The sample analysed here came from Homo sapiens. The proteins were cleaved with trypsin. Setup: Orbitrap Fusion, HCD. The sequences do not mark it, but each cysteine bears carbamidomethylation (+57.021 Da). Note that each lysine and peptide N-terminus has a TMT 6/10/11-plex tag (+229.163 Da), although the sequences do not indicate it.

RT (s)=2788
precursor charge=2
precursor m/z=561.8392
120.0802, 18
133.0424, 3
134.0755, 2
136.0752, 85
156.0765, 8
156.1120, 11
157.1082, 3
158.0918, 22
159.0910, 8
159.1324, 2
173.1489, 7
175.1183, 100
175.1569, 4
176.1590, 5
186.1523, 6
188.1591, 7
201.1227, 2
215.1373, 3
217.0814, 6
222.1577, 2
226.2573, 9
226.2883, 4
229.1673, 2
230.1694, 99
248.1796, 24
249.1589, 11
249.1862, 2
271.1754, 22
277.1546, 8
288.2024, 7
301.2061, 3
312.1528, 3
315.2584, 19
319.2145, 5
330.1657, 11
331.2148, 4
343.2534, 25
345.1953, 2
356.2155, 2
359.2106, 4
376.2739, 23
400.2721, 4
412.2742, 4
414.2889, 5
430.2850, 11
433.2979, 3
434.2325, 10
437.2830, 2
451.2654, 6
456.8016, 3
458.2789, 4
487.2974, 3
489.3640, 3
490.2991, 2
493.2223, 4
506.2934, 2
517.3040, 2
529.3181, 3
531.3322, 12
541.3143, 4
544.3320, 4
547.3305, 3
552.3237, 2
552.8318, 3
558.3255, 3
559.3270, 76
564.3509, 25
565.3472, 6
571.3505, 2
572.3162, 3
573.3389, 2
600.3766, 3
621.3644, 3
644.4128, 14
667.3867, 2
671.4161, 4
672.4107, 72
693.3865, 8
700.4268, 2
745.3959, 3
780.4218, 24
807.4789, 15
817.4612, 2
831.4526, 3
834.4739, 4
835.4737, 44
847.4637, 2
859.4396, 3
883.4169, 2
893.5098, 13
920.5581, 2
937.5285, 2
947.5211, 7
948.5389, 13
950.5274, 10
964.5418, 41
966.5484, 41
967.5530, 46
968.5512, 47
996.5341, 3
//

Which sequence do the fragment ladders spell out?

With m/z 561.8392 and charge 2+, the precursor has a neutral mass of 1121.664 Da.

Reading from the C-terminal end, the y series starts at water plus a proton (19.018):
y1 175.1183: +156.1005 = R
y2 288.2024: +113.0841 = L/I
y3 451.2654: +163.0630 = Y
y4 564.3509: +113.0855 = L/I
y5 693.3865: +129.0356 = E
y6 780.4218: +87.0353 = S
Delta (MH+ - last y): 342.25 = L/I with the terminal +229.16

Reading the b ions from the N-terminus, with a proton (1.007) as the start:
b1 343.2534: +342.2461 = L/I with the terminal +229.16
b2 430.2850: +87.0316 = S
b3 559.3270: +129.0420 = E
b4 672.4107: +113.0837 = L/I
b5 835.4737: +163.0630 = Y
From: last b ion; to: whole peptide (MH+ - H2O); difference: 269.19 = tentatively L/I + R, order unknown

So the match is LSELYLR, and its mass works out to 1121.665 Da. Note that the steps do not separate L from I.

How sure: 99%
Identified fragments:
- y1 +R, 175.1183
- y2 +L, 288.2024
- y3 +Y, 451.2654
- y4 +L, 564.3509
- y5 +E, 693.3865
- y6 +S, 780.4218
- b1 +L, 343.2534
- b2 +S, 430.2850
- b3 +E, 559.3270
- b4 +L, 672.4107
- b5 +Y, 835.4737
- y1-H2O, 157.1082
- y1-NH3, 158.0918
- y2-NH3, 271.1754
- b2-H2O, 412.2742
- b3-H2O, 541.3143
- b5-H2O, 817.4612
- a1, 315.2584
- a3, 531.3322
- a4, 644.4128
- a5, 807.4789
- precursor-H2O++, 552.8318
- int(SE), 217.0814
- int(LY-CO), 249.1589
- int(LY), 277.1546
- int(SEL-H2O), 312.1528
- int(SEL), 330.1657
- imm. Y, 136.0752
- tag ion, 230.1694